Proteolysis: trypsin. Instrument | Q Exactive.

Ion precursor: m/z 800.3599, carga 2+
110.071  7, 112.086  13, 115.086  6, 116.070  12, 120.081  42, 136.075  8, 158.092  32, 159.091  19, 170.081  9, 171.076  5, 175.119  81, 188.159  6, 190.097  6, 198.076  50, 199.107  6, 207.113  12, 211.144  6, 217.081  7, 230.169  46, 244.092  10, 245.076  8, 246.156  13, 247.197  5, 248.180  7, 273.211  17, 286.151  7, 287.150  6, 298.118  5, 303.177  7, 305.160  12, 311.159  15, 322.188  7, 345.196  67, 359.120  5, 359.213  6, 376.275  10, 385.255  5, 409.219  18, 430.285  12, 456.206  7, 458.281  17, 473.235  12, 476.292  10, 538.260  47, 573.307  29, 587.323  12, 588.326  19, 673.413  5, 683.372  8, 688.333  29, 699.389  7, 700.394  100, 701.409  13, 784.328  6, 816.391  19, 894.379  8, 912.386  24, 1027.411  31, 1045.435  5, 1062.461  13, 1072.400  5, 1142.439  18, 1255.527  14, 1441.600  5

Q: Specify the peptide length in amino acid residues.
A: Residue count: 11.

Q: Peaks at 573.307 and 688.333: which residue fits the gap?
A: The residue mass of aspartate (D) is 115.027, which matches the gap of 115.026.

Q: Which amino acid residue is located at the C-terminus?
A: The residue is arginine (R).

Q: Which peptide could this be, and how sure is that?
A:
#1 (tmt)-DIN(deam)DQMDESFR	very strong, 99%

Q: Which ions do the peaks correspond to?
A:
mz,ion
112.09,R-NH3 immonium
120.08,F immonium
158.09,y1-NH3
175.12,y1
217.08,int. ES
230.17,tag ion
244.09,int. DQ
245.08,int. DE
305.16,y2-NH3
322.19,y2
345.20,b1
359.12,int. N(deam)DQ
409.22,y3
430.29,a2
458.28,b2
538.26,y4
573.31,b3
688.33,b4
784.33,y6
816.39,b5
894.38,y7-H2O
912.39,y7
1027.41,y8
1045.44,b7-NH3
1062.46,b7
1142.44,y9
1255.53,y10

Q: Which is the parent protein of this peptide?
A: Pleckstrin homology-like domain family B member 2 (PHLDB2, Q86SQ0), residues 610 to 620.

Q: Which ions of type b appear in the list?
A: b1, b2, b3, b4, b5 and b7.

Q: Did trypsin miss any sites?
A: None present.

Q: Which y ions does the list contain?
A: y1, y2, y3, y4, y6, y7, y8, y9 and y10.